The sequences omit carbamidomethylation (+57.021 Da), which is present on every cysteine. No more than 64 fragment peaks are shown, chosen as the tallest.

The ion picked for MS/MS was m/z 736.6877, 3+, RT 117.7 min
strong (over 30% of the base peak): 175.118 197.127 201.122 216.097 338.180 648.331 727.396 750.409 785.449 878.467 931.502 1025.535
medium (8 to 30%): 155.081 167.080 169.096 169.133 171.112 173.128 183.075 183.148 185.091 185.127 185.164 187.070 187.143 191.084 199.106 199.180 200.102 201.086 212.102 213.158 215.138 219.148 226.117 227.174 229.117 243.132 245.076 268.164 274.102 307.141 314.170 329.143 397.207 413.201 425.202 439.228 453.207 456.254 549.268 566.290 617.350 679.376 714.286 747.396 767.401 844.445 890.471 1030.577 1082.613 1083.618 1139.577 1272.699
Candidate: ADSLKDEMDEALNKVEICK
Reliability: good
Alternative assignments: -
Chemical formula: C91H154N24O35S2
Theoretical neutral mass: 2207.0450 Da
Cleavages seen: 6 of 18
Protein: Rho GTPase-activating protein 17 (arhgap17b, A0A671YHQ2)
Observed mass: 2207.041 Da
Order not fixed by the main ion series: A1-D2, L4-L12, N13-K14, E16-I17, C18-K19
Fragment matches: b2 at 187.07 | b3 at 274.10 | y2 at 307.14 | y4 at 549.27 | y5 at 648.33 | y7 at 890.47

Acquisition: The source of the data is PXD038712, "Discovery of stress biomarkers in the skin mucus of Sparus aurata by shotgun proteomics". Material from Sparus aurata was analysed. Digestion was done with trypsin. MS used: Q Exactive.